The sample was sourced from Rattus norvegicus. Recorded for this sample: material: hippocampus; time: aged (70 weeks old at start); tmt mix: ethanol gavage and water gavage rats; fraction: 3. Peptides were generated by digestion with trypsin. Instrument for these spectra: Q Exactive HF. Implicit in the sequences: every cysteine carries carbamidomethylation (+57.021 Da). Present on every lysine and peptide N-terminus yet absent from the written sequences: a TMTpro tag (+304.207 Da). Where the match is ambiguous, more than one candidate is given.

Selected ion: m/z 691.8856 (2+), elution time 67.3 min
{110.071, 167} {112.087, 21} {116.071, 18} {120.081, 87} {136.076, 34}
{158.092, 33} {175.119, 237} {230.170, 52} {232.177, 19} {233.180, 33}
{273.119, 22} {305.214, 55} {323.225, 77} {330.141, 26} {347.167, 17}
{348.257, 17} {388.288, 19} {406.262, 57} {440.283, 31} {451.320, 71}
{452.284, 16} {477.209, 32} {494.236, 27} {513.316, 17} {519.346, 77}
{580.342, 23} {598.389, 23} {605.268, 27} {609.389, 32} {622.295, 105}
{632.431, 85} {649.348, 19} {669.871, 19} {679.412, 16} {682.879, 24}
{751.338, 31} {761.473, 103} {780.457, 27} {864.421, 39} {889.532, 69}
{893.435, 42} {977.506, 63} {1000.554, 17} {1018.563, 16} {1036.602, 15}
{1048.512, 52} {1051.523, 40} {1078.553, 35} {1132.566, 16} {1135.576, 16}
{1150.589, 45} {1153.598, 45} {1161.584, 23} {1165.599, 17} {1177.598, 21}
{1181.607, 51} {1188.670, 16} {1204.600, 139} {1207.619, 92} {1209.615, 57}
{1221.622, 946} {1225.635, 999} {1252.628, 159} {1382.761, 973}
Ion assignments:
m/z 175.12: y1
m/z 347.17: y3
m/z 494.24: y4
m/z 622.30: y5
m/z 751.34: y6
m/z 864.42: y7
m/z 977.51: y8
m/z 406.26: b1
m/z 519.35: b2
m/z 632.43: b3
m/z 761.47: b4
m/z 889.53: b5
m/z 1036.60: b6
m/z 158.09: y1-17
m/z 273.12: y2-17
m/z 330.14: y3-17
m/z 477.21: y4-17
m/z 605.27: y5-17
m/z 682.88: p-18^2
m/z 1382.76: p
m/z 112.09: imm(R-17)
m/z 120.08: imm(F)
m/z 305.21: intact tag
Peptide: TLLEQFGDR
Match confidence: firm, 99%
PTMs: only the fixed ones | Chemical formula: C55[13C]7H100N14[15N]2O19 | Monoisotopic mass: 1381.7526 Da | Mass error: +2.9 ppm | Cleavages seen: 7 of 8 | From protein: Ubiquitin carboxyl-terminal hydrolase 25 (Usp25, A0A8I5ZPF8) | Location: 894-902 | Protein's organism: Rattus norvegicus